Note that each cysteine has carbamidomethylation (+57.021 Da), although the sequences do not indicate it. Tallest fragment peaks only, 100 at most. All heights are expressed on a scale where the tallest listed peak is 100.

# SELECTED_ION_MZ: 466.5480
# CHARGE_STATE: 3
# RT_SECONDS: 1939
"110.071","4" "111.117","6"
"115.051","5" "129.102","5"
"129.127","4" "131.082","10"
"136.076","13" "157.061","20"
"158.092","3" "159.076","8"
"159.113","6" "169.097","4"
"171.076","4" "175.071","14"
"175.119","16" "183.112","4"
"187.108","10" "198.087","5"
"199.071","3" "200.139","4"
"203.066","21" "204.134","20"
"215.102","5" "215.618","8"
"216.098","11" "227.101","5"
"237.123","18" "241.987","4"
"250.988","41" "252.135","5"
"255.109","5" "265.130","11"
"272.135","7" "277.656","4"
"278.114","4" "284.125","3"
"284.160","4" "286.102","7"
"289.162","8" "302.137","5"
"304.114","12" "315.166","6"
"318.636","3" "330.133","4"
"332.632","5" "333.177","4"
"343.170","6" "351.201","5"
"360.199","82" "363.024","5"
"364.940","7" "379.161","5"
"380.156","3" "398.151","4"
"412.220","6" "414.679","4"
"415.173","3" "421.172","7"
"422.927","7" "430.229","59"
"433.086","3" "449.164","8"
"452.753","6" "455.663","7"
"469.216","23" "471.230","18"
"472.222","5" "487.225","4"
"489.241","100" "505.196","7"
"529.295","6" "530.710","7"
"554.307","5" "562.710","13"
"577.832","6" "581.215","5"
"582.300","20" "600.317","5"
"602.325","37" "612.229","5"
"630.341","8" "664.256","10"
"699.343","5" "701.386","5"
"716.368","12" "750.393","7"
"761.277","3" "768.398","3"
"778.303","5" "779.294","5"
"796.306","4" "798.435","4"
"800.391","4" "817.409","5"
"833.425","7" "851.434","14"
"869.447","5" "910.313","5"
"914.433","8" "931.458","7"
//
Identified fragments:
| m/z | ion |
|---|---|
| 175.119 | y1+ +R |
| 289.162 | y2+ +N |
| 360.199 | y3+ +A |
| 489.241 | y4+ +E |
| 602.325 | y5+ +I |
| 716.368 | y6+ +N |
| 817.409 | y7+ +T |
| 931.458 | y8+ +N |
| 203.066 | b2+ +SD |
| 304.114 | b3+ +T |
| 581.215 | b5+ +YN |
| 796.306 | b7+ +TN |
| 158.092 | y1-NH3+ |
| 272.135 | y2-NH3+ |
| 343.170 | y3-NH3+ |
| 471.230 | y4-H2O+ |
| 699.343 | y6-NH3+ |
| 800.391 | y7-NH3+ |
| 914.433 | y8-NH3+ |
| 286.102 | b3-H2O+ |
| 449.164 | b4-H2O+ |
| 664.256 | b6-H2O+ |
| 778.303 | b7-H2O+ |
| 175.071 | a2+ |
| 198.087 | internal-NT-H2O |
| 216.098 | internal-NT |
| 278.114 | internal-YN |
| 379.161 | internal-TYN |
| 136.076 | immonium Y |
Putative peptide: SDTYNTNIEANR - 99%
Elemental formula: C56H88N18O24; Share of listed intensity explained: 44%; Backbone bonds with an ion: 10 of 11; Organism: Homo sapiens; Observed mass: 1396.622 Da

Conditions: The sample originates from Homo sapiens. Digestion enzyme: trypsin. Fragmentation was done with HCD.